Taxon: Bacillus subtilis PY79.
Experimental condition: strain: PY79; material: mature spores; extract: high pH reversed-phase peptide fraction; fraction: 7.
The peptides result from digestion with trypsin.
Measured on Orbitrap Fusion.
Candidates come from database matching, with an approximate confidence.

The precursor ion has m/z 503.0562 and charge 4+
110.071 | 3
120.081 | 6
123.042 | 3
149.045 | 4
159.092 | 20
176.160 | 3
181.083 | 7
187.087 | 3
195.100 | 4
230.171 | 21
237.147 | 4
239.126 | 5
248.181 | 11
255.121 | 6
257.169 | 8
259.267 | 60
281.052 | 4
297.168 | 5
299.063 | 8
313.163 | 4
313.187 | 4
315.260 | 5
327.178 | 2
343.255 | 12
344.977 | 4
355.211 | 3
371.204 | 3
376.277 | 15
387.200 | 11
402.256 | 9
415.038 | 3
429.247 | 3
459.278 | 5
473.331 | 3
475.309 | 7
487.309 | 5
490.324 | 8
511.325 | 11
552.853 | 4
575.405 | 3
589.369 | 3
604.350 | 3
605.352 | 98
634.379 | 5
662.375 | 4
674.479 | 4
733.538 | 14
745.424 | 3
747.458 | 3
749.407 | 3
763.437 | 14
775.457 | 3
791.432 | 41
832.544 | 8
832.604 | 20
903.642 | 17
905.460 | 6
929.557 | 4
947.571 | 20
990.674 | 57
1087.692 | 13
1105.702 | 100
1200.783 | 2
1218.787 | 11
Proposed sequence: (+229.16)-LFDWIDSAVK(+229.16)K(+229.16)
Confidence: 99%
Also possible: none
Mods: a TMT 6/10/11-plex tag on the N-terminus, a TMT 6/10/11-plex tag on K10 and a TMT 6/10/11-plex tag on K11; Calculated mass: 2008.1966 Da; Precursor mass error: -0.4 ppm; Share of listed intensity explained: 62%; Bond coverage: 10 of 10; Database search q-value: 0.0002; From protein: Uncharacterized protein YvlB (yvlB, O34628); Residues: 70-80; Taxon: Bacillus subtilis; Precursor neutral mass: 2008.196 Da; Order not shown by the fragments: none
Explained peaks: y6 (1105.702), b3 (605.352), y5 (990.674), b4 (791.432), tag ion (230.171), imm. W (159.092), y3 (832.604), y4 (903.642), y1 (376.277), a4 (763.437), y2 (733.538), y6-H2O (1087.692), b1 (343.255), y7 (1218.787), b2 (490.324), imm. F (120.081), a1 (315.260), y7-H2O (1200.783)